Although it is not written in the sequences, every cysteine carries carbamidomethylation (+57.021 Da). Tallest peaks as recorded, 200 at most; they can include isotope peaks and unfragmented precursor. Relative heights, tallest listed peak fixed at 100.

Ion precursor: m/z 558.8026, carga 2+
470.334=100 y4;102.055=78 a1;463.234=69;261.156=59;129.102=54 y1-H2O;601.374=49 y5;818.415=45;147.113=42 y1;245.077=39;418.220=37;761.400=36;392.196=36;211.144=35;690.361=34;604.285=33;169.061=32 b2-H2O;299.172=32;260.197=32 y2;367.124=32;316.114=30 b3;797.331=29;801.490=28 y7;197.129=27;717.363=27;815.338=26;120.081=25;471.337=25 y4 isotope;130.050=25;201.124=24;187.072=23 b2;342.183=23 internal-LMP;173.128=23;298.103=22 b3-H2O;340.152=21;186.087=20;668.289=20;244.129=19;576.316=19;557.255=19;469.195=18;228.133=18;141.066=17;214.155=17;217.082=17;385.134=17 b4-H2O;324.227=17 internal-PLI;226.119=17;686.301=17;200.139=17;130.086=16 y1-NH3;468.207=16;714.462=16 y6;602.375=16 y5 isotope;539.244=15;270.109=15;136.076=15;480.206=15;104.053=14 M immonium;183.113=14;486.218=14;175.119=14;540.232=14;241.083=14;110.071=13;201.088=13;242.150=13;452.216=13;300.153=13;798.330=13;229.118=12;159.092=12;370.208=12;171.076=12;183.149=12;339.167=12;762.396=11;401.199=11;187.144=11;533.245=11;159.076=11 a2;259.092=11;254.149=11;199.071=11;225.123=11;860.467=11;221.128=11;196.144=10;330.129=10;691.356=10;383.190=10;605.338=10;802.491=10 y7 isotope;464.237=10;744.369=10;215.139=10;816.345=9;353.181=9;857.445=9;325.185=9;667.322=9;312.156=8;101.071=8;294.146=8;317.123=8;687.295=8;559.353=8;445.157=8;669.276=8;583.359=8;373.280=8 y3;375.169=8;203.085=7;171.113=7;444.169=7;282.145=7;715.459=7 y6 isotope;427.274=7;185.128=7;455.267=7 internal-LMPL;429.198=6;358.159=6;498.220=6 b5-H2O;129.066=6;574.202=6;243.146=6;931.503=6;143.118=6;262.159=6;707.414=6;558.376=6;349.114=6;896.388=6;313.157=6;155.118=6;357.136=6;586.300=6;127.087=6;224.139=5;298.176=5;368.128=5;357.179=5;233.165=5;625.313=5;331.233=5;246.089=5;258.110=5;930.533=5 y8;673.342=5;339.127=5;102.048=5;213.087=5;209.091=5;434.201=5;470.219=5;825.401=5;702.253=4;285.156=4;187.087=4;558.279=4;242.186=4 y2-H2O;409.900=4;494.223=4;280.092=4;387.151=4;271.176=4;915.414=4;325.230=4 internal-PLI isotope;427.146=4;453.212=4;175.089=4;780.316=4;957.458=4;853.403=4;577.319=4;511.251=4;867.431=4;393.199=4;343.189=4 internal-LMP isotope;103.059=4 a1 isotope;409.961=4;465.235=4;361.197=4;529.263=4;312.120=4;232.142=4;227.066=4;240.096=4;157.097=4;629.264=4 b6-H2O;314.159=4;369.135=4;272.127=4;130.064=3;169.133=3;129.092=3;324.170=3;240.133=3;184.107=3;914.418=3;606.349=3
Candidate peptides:
1. EGESLMPLIK	99%
Modifications: none; Precursor mass error: +0.9 ppm; Intensity explained: 27%; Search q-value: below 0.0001; Measured neutral mass: 1115.591 Da; Stretches of unproven order: E1-G2

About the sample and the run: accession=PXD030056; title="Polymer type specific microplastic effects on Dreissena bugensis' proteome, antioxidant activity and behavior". The specimen is from Dreissena rostriformis bugensis. Enzymatic digestion was performed using trypsin. The peptides were measured on Q Exactive HF-X.